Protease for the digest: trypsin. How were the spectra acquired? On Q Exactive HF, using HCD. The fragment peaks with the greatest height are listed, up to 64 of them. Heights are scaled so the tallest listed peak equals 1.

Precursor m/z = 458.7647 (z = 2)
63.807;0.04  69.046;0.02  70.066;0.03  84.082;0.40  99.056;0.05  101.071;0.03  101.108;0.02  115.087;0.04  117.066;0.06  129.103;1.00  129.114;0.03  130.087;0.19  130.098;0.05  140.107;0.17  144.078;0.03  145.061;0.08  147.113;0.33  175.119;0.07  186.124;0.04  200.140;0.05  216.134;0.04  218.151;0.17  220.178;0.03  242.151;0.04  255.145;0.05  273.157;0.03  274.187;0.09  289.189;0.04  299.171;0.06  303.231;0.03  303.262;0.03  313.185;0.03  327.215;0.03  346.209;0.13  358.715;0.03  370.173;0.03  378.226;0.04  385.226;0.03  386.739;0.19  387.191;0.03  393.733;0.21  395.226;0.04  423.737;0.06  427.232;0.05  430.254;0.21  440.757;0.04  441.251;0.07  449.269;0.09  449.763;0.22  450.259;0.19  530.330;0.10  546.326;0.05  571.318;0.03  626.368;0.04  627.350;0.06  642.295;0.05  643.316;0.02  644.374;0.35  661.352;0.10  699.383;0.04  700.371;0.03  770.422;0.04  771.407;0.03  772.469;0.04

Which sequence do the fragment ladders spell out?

The 2+ precursor at m/z 458.7647 corresponds to a neutral mass of 915.515 Da.

y ions: C-terminus first, starting mass water plus a proton (19.018):
y1 147.113: +128.095 = K
y2 218.151: +71.038 = A
y3 289.189: +71.038 = A
y4 346.209: +57.020 = G
y 530.330: +184.121 = a mass that would fit A + L/I
y 644.374: +114.044 = N
y 772.469: +128.095 = K
From the last y ion to the whole peptide (MH+): 144.05 = a mass that would fit G + S

The b ions, taken from the N-terminus, build up from a proton (1.007):
b2 145.061: +144.054 = a mass that would fit G + S
b3 273.157: +128.096 = K
b 571.318: +298.161 = an unresolved gap
b 699.383: +128.065 = a mass that would fit Q, or A + G
b 770.422: +71.039 = A
Last b ion to whole peptide (MH+, less water): 128.09 = K

Together the steps give {144.054}KN{184.121}GAAK, with each open stretch written as its mass.

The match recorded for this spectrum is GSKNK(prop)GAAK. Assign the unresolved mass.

GS weighs 144.053, for the gap of 144.054.
K(prop) weighs 184.121, for the gap of 184.121.
Its calculated mass is 915.514 Da, and the precursor gives 915.515.

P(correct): 90%
What each peak is:
m/z 84.082: imm(K-NH3)
m/z 101.108: imm(K)
m/z 117.066: a2
m/z 129.103: y1-H2O
m/z 130.087: y1-NH3
m/z 145.061: b2
m/z 147.113: y1
m/z 200.140: y2-H2O
m/z 216.134: int. SK
m/z 218.151: y2
m/z 242.151: int. K(prop)G
m/z 255.145: b3-H2O
m/z 273.157: b3
m/z 289.189: y3
m/z 299.171: int. NK(prop)
m/z 313.185: int. K(prop)GA
m/z 346.209: y4
m/z 370.173: b4-NH3
m/z 378.226: y7-NH3^2
m/z 386.739: y7^2
m/z 427.232: int. NK(prop)GA
m/z 430.254: y8^2
m/z 449.763: precursor-H2O^2
m/z 530.330: y5
m/z 571.318: b5
m/z 627.350: y6-NH3
m/z 644.374: y6
m/z 699.383: b7
m/z 770.422: b8
m/z 772.469: y7